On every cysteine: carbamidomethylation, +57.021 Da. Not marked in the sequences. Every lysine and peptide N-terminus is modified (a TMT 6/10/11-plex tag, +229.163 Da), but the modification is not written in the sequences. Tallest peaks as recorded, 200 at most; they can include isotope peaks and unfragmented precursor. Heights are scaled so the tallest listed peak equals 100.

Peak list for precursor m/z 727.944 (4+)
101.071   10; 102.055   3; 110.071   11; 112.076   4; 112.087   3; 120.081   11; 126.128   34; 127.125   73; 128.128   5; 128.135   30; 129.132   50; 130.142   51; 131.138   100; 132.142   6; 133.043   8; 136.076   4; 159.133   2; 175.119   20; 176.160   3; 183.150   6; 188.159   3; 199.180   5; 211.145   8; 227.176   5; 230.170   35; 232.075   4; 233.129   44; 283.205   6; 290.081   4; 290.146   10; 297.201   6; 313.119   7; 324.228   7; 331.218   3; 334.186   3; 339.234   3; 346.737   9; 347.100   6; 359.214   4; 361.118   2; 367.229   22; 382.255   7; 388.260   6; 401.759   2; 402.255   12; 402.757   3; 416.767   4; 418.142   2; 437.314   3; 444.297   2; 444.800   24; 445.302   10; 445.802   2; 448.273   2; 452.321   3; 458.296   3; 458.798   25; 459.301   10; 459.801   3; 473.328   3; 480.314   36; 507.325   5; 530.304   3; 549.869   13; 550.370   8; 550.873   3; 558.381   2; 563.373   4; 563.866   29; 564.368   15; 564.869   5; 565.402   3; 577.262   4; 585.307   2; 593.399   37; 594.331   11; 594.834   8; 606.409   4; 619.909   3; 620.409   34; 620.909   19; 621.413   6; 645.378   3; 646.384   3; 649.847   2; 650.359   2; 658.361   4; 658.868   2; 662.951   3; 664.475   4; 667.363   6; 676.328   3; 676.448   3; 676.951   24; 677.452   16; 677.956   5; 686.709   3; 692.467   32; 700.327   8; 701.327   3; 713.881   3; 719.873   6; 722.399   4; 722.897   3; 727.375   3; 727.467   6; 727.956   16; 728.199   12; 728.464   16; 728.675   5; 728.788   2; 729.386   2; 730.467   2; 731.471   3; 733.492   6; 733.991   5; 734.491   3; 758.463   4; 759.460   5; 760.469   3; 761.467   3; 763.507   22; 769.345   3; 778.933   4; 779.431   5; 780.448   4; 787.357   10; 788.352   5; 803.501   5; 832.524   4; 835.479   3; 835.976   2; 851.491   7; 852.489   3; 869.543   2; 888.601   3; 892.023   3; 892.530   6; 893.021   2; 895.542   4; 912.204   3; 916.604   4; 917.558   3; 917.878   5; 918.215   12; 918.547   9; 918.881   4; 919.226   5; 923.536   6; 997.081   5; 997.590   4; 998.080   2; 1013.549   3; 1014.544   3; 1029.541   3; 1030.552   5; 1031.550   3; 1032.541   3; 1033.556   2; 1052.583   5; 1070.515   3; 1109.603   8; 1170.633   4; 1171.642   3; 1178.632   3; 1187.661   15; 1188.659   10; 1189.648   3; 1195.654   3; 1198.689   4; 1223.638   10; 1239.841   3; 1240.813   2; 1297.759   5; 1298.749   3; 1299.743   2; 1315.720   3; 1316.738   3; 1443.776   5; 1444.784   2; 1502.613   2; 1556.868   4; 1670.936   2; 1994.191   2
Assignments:
y(1) +R 175.119
y(2) +D 290.146
y(5) +TGE 577.262
y(6) +V 676.328
y(9) +PGK 1187.661
y(9)++ 594.331
y(10) +Q 1315.720
y(10)++ 658.361
y(11) +Q 1443.776
y(11)++ 722.399
y(12) +I 1556.868
y(12)++ 778.933
y(13)++ +L 835.479
y(14)++ +L 892.023
y(16)++ +PI 997.081
b(1) +E 359.214
b(3) +SK 803.501
b(3)++ 402.255
b(4)++ +I 458.798
b(5)++ +P 507.325
b(6)++ +I 563.866
b(7)++ +L 620.409
b(8)++ +L 676.951
b(9)++ +I 733.492
y(9)-NH3 1170.633
y(10)-NH3++ 649.847
y(11)-NH3++ 713.881
a(1) 331.218
int IPI 324.228
int IPIL 437.314
int SKI 558.381
Q immonium 101.071
E immonium 102.055
R-NH3 immonium 112.087
tag ion 230.170
reporter ion 126.128
reporter ion 127.125
reporter ion 128.128
reporter ion 128.135
reporter ion 129.132
reporter ion 130.142
reporter ion 131.138
reporter ion iso1 132.142
b(3)++ iso1 402.757
b(4)++ iso1 459.301
b(4)++ iso2 459.801
b(6)++ iso1 564.368
b(6)++ iso2 564.869
y(9)++ iso1 594.834
b(7)++ iso1 620.909
b(7)++ iso2 621.413
y(10)++ iso1 658.868
b(8)++ iso1 677.452
b(8)++ iso2 677.956
y(11)++ iso1 722.897
b(9)++ iso1 733.991
b(9)++ iso2 734.491
y(12)++ iso1 779.431
y(13)++ iso1 835.976
y(14)++ iso1 892.530
y(16)++ iso1 997.590
y(9)-NH3 iso1 1171.642
y(9) iso1 1188.659
y(11) iso1 1444.784
Proposed sequence: ESKIPILLIQQPGKVTGEDR
Estimated confidence: 99%
Mods: only the fixed ones
Cleavages seen: 14 of 19
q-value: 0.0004
Source protein: Processing of 1, ribonuclease P/MRP family, (S. cerevisiae) (Pop1, Q8K205)
Taxon: Mus musculus
Residues the ladder does not order: S2-K3, P12-K14, T16-E18

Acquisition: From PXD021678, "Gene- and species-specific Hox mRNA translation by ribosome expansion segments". Sample organism: Mus musculus. The sample: strain: C3H/10T1/2; material: cell lysate; extract: 4xS1m aptamer RNA pulldown, RNase A eluate. enzyme=trypsin. Instrument used: LTQ Orbitrap Elite. Fragmentation used: HCD.